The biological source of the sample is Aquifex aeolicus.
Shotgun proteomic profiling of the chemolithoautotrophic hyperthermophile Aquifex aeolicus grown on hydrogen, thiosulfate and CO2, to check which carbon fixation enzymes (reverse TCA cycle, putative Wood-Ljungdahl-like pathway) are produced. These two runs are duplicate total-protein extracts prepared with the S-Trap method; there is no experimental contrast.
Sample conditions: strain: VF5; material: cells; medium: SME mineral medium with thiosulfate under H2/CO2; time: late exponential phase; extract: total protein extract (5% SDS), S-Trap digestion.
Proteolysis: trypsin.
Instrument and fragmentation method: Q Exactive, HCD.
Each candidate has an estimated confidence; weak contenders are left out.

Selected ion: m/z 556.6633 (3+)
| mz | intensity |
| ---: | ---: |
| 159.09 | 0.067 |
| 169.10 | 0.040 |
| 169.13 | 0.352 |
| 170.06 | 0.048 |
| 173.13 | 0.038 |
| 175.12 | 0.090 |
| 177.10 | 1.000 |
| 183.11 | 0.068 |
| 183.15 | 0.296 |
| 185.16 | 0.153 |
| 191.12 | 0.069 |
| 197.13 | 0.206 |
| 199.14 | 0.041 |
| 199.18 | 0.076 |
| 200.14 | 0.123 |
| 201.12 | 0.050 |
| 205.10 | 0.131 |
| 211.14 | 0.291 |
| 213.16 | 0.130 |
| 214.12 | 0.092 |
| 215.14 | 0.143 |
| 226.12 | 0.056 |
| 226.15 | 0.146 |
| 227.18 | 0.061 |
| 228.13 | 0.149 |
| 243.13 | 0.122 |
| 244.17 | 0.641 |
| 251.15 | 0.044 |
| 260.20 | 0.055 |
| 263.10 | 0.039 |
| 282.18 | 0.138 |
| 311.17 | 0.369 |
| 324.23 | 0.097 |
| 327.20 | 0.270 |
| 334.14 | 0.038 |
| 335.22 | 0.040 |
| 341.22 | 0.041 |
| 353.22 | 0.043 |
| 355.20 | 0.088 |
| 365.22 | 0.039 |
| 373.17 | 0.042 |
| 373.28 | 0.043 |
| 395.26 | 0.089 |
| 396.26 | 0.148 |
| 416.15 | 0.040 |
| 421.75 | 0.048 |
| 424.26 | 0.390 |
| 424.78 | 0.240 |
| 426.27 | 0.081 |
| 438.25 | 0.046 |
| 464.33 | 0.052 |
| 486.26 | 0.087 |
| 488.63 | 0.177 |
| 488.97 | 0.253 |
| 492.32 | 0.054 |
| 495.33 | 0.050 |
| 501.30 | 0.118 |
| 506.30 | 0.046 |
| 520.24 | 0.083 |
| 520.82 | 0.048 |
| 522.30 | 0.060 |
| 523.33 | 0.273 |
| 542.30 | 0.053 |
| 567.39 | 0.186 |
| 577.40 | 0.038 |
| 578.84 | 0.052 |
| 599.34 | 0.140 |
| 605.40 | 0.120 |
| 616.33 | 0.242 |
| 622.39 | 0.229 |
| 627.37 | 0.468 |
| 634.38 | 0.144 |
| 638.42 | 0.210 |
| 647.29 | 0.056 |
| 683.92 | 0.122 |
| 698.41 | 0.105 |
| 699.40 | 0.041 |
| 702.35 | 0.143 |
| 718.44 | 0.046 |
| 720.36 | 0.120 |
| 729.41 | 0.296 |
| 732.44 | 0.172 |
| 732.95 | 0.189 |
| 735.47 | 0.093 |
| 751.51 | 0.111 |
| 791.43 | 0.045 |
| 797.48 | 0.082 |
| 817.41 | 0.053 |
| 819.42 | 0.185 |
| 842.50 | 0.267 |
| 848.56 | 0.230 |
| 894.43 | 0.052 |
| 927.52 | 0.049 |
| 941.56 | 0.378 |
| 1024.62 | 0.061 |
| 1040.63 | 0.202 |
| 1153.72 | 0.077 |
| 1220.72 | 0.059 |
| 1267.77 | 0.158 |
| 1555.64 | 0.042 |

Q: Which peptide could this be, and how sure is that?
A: GFPVNLVVLIDKEPK
P(correct): 99%
Alternative assignments: none in contention

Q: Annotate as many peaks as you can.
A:
mz,ion
177.10,a2
205.10,b2
226.15,y2-H2O
244.17,y2
251.15,y4 2+
311.17,internal PVN
327.20,internal VNL
355.20,y3-H2O
365.22,y6 2+
373.17,internal DKE
421.75,y7 2+
424.26,internal PVNL
426.27,internal VNLV
486.26,internal IDKE
488.63,y13 3+
488.97,y13 3+ M+1
501.30,y4
520.82,y9 2+
523.33,internal PVNLV
616.33,y5
622.39,internal PVNLVV
634.38,y11 2+
683.92,y12 2+
729.41,y6
732.44,y13 2+
732.95,y13 2+ M+1
797.48,y14-NH3 2+
842.50,y7
941.56,y8
1040.63,y9
1153.72,y10
1267.77,y11